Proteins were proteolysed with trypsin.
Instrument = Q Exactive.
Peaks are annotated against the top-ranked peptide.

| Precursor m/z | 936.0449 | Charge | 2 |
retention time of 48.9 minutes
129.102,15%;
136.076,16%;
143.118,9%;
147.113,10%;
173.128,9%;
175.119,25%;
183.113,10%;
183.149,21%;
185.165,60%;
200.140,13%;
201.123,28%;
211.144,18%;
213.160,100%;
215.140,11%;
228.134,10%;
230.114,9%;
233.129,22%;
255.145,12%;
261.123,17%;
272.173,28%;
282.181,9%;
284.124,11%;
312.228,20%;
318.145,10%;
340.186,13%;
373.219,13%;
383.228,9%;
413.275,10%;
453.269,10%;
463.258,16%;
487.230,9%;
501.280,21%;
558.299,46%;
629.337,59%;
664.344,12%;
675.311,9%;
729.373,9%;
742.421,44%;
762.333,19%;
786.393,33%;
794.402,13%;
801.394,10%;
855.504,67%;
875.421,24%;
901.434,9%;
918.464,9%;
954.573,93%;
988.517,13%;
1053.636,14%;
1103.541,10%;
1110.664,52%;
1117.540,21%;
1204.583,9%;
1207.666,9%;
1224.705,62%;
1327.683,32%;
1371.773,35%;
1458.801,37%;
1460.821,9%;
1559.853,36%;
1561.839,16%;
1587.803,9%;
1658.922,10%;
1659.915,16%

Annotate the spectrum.
mz,ion
175.119,y1 +R
272.173,y2 +P
373.219,y3 +T
501.280,y4 +Q
558.299,y5 +G
629.337,y6 +A
742.421,y7 +L
855.504,y8 +L
954.573,y9 +V
1053.636,y10 +V
1110.664,y11 +G
1224.705,y12 +N
1371.773,y13 +F
1458.801,y14 +S
1559.853,y15 +T
1658.922,y16 +V
213.160,b2 +IV
312.228,b3 +V
413.275,b4 +T
255.145,y2-NH3
185.165,a2
173.128,VT-CO internal
183.113,VT-H2O internal
201.123,VT internal
230.114,QT internal
1659.915,y16 isotope

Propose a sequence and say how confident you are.
IVVTSFNGVVLLAGQTPR
Chance of being right: 99%
Close rivals: -

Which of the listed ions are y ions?
y1, y2, y3, y4, y5, y6, y7, y8, y9, y10, y11, y12, y13, y14, y15 and y16.

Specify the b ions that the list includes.
b2, b3 and b4.

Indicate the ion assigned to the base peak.
The peak at m/z 213.160 is b2: the first 2 residues (IV), charge 1+.